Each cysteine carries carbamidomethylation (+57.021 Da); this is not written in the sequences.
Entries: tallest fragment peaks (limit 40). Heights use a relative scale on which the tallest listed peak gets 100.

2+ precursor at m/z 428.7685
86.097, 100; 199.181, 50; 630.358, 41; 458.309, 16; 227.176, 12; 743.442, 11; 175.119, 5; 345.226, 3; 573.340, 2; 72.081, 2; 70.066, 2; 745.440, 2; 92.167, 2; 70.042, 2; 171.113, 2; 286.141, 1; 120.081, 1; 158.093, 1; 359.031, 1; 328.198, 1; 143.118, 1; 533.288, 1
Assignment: LLGDLGLR (prob. 98%)
Mods: none
Molecular formula: C38H69N11O11
Calculated monoisotopic mass: 855.5178 Da
Share of listed intensity explained: 95%
Neutral mass: 855.522 Da
Residues whose order the peaks leave open: G6-L7
Fragment assignments: 86.097: immonium L/I; 143.118: internal LG-CO; 158.093: y1-NH3; 171.113: internal LG; 175.119: y1; 199.181: a2; 227.176: b2; 286.141: internal LGD; 328.198: y3-NH3; 345.226: y3; 458.309: y4; 573.340: y5; 630.358: y6; 743.442: y7

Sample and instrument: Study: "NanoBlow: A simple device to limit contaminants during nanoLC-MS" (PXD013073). Sample: Mus musculus. Experimental condition: material: brain tryptic digest; dose: 100 ng peptide injected. Digestion: trypsin. These are HCD spectra acquired on Q Exactive.